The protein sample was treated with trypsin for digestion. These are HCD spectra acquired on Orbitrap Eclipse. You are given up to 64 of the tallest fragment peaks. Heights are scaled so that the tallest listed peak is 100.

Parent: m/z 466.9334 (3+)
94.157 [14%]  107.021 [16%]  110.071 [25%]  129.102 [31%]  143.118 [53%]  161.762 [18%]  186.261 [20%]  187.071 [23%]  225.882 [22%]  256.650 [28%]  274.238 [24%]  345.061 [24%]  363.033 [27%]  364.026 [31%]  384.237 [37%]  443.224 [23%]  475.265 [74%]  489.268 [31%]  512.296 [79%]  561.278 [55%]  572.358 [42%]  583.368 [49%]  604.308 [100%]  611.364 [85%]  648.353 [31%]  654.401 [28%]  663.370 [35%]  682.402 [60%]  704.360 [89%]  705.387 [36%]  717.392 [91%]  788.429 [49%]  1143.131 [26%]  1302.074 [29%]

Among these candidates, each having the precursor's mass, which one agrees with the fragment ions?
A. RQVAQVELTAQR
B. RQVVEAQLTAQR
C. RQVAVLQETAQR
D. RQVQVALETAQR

Which one? D, RQVQVALETAQR.

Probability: 99%
Interpreted peaks:
256.650  b4++
384.237  b3+
475.265  y4+
512.296  b4+
583.368  a5+
604.308  y5+
611.364  b5+
682.402  b6+
717.392  y6+
788.429  y7+